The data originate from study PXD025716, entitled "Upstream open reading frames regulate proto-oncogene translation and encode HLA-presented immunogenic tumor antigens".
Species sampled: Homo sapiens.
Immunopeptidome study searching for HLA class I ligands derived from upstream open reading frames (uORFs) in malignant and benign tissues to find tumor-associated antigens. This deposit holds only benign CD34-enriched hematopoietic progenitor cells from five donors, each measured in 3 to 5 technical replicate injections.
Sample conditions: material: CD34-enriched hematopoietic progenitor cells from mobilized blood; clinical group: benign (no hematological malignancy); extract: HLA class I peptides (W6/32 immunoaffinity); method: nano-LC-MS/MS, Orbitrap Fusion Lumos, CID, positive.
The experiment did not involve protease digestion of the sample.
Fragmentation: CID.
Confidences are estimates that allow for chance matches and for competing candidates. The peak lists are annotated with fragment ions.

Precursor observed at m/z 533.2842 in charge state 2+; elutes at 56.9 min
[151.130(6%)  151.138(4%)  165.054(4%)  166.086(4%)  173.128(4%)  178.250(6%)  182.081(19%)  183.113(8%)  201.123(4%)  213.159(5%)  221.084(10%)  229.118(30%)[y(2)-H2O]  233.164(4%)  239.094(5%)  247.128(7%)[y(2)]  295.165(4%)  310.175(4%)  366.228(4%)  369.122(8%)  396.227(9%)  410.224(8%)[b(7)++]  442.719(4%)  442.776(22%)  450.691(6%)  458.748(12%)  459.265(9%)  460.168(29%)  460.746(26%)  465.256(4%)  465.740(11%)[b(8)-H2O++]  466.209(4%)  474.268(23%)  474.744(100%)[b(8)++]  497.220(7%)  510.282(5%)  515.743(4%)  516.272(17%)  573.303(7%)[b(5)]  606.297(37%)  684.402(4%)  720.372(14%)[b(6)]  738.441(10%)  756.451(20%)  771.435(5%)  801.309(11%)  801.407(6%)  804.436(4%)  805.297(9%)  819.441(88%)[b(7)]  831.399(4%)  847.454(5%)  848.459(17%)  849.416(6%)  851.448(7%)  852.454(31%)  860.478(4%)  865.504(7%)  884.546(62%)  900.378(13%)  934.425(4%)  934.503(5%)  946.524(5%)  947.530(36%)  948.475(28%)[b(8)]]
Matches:
- FPKAEFVEV	high, 99%
Mass error: -0.4 ppm
Share of listed intensity explained: 33%
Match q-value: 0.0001
Protein match: Albumin (ALB, P02769)